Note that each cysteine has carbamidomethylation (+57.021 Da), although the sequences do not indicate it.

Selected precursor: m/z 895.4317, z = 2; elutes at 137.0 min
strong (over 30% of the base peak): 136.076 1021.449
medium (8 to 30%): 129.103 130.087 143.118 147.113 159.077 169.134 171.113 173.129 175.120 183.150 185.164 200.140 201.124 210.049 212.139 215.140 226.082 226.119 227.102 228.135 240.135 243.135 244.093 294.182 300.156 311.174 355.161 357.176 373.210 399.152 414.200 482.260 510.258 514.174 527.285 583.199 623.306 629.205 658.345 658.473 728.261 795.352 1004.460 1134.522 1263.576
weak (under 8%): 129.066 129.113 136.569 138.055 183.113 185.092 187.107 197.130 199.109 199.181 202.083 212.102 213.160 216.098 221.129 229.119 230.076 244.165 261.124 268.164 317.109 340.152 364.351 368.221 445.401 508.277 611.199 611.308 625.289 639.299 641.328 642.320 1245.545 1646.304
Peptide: GLENIEIPEGDDDVFK
Match probability: 99%
Molecular formula: C78H120N18O30; Precursor error: +3.9 ppm; Bond coverage: 10 of 15; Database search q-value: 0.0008; Source protein: Muscle M-line assembly protein unc-89 (unc-89, O01761); Location: 4878-4893; Taxon: Caenorhabditis elegans; Precursor neutral mass: 1788.849 Da; Order taken from the database: G1-L2, E6-I7, P8-E9, G10-D11, D13-V14
Matched peaks:
129.103	y1-H2O
130.087	y1-NH3
143.118	a2
147.113	y1
171.113	b2
294.182	y2
300.156	b3
357.176	internal LEN
399.152	internal PEGD
414.200	b4
508.277	y4
510.258	b5-NH3
527.285	b5
623.306	y5
629.205	internal PEGDDD
639.299	b6-NH3
795.352	y7
1021.449	y9
1263.576	y11

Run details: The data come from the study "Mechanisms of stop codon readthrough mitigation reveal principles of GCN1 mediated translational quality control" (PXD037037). Species listed for the study: Caenorhabditis elegans and Homo sapiens. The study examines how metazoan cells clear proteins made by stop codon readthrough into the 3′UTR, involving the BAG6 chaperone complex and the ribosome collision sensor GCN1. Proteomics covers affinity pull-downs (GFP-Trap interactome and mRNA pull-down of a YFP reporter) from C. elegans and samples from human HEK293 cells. Protein cleavage by trypsin. For these measurements the instrument was Q Exactive HF and fragmentation was done by HCD.